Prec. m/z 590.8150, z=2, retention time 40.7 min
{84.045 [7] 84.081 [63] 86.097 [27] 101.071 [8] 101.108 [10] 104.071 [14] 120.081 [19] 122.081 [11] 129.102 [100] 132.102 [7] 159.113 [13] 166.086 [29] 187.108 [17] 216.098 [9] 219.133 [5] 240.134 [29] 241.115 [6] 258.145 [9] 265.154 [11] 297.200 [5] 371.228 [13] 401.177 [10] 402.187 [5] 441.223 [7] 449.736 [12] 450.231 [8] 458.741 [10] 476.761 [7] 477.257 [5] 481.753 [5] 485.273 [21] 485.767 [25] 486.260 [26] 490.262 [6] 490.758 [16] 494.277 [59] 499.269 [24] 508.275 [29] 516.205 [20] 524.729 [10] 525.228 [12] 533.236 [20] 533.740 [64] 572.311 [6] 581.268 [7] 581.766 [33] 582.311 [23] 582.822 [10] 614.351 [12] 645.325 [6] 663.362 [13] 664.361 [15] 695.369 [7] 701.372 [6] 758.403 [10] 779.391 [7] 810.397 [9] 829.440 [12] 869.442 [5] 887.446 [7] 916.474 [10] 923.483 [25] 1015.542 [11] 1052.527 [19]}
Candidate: KELDKSQSVF, 99%
Mods: none
Calculated monoisotopic mass: 1179.6136 Da
Matched intensity: 42%
Protein's organism: Homo sapiens
Neutral mass: 1179.615 Da
Marked peaks: K-NH3 immonium at 84.081, b9++ at 508.275, b2-H2O at 240.134, y1 at 166.086, L/I immonium at 86.097, b4 at 486.260, y8 at 923.483, b9-H2O++ at 499.269, y9 at 1052.527, F immonium at 120.081, b3 at 371.228, b8-H2O++ at 449.736, b7 at 829.440, b5 at 614.351, y2 at 265.154, b9 at 1015.542, b8++ at 458.741, b8 at 916.474, a1 at 101.108, y7 at 810.397, b2 at 258.145, Q immonium at 101.071, b8-NH3++ at 450.231, y6 at 695.369, E-H2O immonium at 84.045, b2-NH3 at 241.115

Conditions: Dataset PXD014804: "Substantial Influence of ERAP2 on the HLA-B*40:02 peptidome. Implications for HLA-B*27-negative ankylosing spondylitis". organism=Homo sapiens. Sample conditions: strain: HMy2.C1R transfected with HLA-B*40:02; material: B lymphoblastoid cells; extract: HLA class I-bound peptides (W6/32 immunoaffinity, acid elution). No protease was added before measurement. The mass spectrometer used was Q Exactive, with HCD as the fragmentation method.